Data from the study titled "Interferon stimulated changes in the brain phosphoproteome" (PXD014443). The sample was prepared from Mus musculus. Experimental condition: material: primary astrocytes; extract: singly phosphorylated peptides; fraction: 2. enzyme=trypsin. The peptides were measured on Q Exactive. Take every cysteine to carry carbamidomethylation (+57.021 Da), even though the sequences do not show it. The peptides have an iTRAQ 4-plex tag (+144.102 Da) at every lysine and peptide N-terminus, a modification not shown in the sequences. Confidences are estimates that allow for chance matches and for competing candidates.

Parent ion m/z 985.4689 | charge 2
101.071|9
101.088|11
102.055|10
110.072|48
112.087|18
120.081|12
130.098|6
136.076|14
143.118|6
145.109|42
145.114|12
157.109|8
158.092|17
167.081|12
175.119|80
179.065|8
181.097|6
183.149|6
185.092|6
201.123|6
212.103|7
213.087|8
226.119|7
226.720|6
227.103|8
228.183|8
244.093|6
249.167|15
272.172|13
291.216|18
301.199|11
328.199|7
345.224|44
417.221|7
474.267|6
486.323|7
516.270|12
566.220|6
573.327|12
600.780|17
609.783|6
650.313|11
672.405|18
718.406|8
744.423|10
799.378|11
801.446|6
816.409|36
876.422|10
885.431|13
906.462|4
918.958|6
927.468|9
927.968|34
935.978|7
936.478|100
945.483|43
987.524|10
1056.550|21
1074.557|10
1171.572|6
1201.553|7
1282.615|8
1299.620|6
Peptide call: QGSRQDS[Phospho]WEVVEGLR
Match confidence: secure, 99%
Next best: none close
Mods: phosphorylation on S7 | Elemental formula: C77[13C]3H129N25[15N]O30P | Mass error: +2.8 ppm | Bond coverage: 9 of 14 | Residues whose order the peaks leave open: Q1-S3, Q5-D6, G13-L14
What each peak is:
m/z 101.071: immonium Q
m/z 102.055: immonium E
m/z 112.087: immonium R-NH3
m/z 145.109: whole tag
m/z 157.109: y1-H2O
m/z 158.092: y1-NH3
m/z 175.119: y1
m/z 244.093: internal-QD
m/z 328.199: y3-NH3
m/z 345.224: y3
m/z 417.221: b3
m/z 474.267: y4
m/z 573.327: b4
m/z 600.780: b9-H3PO4²⁺
m/z 650.313: b10-H3PO4²⁺
m/z 672.405: y6
m/z 799.378: b6-NH3
m/z 801.446: y7
m/z 816.409: b6
m/z 885.431: b7-H3PO4
m/z 936.478: precursor-H3PO4²⁺
m/z 987.524: y8
m/z 1056.550: y9-H3PO4
m/z 1171.572: y10-H3PO4
m/z 1299.620: b10-H3PO4